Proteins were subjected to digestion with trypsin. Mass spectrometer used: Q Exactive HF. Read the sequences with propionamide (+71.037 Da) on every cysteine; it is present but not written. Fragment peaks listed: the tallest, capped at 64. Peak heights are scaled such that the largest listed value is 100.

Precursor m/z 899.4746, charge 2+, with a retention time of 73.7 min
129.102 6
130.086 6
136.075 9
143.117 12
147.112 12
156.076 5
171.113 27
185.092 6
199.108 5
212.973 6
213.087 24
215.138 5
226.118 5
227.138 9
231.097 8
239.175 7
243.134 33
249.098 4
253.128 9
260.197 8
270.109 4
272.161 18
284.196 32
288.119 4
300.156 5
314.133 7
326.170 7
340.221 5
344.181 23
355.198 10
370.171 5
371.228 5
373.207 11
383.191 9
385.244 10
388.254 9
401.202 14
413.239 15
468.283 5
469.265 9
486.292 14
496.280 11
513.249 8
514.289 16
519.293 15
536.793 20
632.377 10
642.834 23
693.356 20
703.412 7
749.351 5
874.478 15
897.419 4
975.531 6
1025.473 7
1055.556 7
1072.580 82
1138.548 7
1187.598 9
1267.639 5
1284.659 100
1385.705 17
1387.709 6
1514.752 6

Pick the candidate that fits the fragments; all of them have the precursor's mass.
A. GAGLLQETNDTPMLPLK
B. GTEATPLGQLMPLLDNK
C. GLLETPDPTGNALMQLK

Option C. Counting the matched b and y ions gives 2 for A, 2 for B and 20 for C.

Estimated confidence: very strong, 99%
Identified fragments: y1-H2O = 129.10, y1-NH3 = 130.09, a2 = 143.12, y1 = 147.11, b2 = 171.11, int. PD-CO = 185.09, int. TP = 199.11, int. PD = 213.09, int. LE-CO = 215.14, int. ET = 231.10, int. LE = 243.13, y2 = 260.20, b3 = 284.20, int. TPD = 314.13, int. LET-H2O = 326.17, int. LET = 344.18, int. PTGN = 370.17, y3-NH3 = 371.23, a4 = 385.24, y3 = 388.25, b4 = 413.24, a5 = 486.29, b5-H2O = 496.28, b5 = 514.29, y4 = 519.29, y10(2+) = 536.79, y5 = 632.38, y12(2+) = 642.83, y13(2+) = 693.36, y6 = 703.41, y8 = 874.48, y9 = 975.53, y10-NH3 = 1055.56, y10 = 1072.58, y11 = 1187.60, y12-NH3 = 1267.64, y12 = 1284.66, y13 = 1385.71, y14 = 1514.75